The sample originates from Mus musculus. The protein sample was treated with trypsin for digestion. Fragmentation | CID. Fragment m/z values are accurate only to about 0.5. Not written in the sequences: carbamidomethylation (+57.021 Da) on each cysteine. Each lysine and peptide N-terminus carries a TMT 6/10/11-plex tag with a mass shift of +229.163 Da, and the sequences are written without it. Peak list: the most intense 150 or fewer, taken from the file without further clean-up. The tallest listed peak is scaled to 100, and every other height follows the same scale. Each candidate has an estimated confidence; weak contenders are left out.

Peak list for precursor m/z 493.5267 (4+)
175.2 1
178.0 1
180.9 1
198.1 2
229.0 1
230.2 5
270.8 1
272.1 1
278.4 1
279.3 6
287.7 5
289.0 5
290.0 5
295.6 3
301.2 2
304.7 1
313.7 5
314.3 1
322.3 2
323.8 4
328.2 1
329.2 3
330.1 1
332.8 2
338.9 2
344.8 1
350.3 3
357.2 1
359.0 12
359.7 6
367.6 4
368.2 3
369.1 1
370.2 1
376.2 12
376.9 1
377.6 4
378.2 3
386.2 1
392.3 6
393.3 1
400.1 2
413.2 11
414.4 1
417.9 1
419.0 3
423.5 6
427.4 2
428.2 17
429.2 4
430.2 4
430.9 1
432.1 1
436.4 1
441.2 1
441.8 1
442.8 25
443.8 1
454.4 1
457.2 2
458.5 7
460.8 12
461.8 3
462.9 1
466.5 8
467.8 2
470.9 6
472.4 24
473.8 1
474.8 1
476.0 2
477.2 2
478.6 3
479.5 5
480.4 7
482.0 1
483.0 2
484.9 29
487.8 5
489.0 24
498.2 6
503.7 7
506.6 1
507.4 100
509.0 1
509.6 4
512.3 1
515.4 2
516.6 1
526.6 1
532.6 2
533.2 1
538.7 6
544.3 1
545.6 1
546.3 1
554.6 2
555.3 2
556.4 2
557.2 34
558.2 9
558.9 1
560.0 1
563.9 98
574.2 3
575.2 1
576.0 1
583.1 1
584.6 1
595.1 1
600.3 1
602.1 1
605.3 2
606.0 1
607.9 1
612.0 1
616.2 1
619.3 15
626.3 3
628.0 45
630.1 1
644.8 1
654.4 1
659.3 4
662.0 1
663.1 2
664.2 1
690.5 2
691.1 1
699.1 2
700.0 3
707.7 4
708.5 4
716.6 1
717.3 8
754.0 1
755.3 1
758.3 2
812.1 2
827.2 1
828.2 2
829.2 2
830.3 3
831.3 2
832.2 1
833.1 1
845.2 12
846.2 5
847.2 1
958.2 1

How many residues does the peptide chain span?
12 residues in total.

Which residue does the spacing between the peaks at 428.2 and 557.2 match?
With a residue mass of 129.0, glutamate (E) matches the gap of 129.0.

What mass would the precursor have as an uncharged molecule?
Taking the proton mass 1.00728 off the m/z and then multiplying by 4 gives 1970.078 Da.

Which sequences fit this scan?
VVECQLETHNRK - almost certain

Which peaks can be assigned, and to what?
m/z 507.4: y6(2+)
m/z 563.9: y7(2+)
m/z 628.0: y8(2+)
m/z 557.2: b3
m/z 442.8: y5(2+)
m/z 472.4: y9(3+)
m/z 489.0: precursor-H2O(4+)
m/z 428.2: b2
m/z 619.3: y8-NH3(2+) or y8-H2O(2+)
m/z 376.2: y1
m/z 413.2: y8-H2O(3+) or y8-NH3(3+)
m/z 558.2: b3+i
m/z 717.3: b4
m/z 429.2: b2+i
m/z 329.2: b1